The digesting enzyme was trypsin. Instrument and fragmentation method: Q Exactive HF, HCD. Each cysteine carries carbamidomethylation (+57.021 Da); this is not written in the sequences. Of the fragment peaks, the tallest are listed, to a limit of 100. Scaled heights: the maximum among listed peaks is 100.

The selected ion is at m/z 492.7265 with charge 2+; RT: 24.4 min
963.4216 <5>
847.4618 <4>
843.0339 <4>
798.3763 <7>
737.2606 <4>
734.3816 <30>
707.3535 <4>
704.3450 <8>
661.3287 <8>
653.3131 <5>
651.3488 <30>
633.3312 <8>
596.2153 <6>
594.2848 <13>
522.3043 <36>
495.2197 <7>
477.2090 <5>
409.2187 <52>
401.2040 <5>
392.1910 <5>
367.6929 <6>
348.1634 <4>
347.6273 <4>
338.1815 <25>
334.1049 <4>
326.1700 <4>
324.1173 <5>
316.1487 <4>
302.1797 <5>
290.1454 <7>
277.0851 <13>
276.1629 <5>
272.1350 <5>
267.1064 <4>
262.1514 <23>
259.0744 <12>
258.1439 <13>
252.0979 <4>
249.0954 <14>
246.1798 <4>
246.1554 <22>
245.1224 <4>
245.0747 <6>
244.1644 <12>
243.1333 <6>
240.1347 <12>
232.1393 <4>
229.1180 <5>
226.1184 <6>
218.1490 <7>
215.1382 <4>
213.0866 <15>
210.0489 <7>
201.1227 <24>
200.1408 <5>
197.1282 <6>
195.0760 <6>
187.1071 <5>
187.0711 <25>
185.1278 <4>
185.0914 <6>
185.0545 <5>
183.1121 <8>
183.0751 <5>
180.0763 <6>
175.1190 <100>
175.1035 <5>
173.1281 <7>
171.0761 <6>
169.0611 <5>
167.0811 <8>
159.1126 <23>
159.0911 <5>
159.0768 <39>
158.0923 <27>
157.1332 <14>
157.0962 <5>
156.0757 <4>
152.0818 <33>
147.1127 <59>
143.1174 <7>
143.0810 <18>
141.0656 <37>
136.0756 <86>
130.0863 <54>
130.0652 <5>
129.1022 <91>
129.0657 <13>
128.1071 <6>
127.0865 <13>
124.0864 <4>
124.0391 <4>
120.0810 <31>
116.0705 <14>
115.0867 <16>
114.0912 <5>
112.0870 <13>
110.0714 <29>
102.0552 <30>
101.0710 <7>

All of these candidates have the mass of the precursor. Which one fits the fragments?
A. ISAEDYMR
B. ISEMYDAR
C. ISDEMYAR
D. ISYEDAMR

C, sequence ISDEMYAR.

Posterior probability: 85%
Annotation:
immonium E	102.0552
immonium R-NH3	112.0870
immonium Y	136.0756
y(1)-NH3	158.0923
a(2)	173.1281
y(1)	175.1190
b(2)-H2O	183.1121
b(2)	201.1227
y(2)	246.1554
b(3)	316.1487
y(3)-NH3	392.1910
y(3)	409.2187